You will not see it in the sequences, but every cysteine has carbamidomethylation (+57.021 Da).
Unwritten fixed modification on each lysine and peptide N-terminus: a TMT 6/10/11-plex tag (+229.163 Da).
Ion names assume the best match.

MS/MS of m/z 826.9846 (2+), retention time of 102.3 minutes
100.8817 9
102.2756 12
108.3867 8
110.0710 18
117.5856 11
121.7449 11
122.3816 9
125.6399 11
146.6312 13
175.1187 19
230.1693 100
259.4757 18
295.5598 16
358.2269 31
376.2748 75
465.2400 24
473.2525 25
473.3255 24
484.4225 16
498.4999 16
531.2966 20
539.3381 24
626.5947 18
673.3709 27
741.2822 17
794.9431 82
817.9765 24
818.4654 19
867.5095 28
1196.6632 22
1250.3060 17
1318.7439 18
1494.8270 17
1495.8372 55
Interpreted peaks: [(230.1693, "tag ion"), (376.2748, "y1"), (358.2269, "b1"), (867.5095, "y5"), (673.3709, "b4"), (539.3381, "y2"), (817.9765, "prec-18^2+"), (1196.6632, "y8"), (818.4654, "prec-17^2+")]
Candidates: {"QVSELSQLYK": "secure"}
Calculated monoisotopic mass: 1651.9551 Da
Mass error: -0.3 ppm
Matched intensity: 41%
Measured neutral mass: 1651.955 Da
Residues the ladder does not order: S3-E4, S6-L8

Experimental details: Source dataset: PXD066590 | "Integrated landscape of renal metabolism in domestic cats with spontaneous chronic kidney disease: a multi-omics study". The material is from Felis catus. Sample details: material: kidney cortex. The digest was prepared with trypsin. The peptides were measured on Orbitrap Fusion Lumos.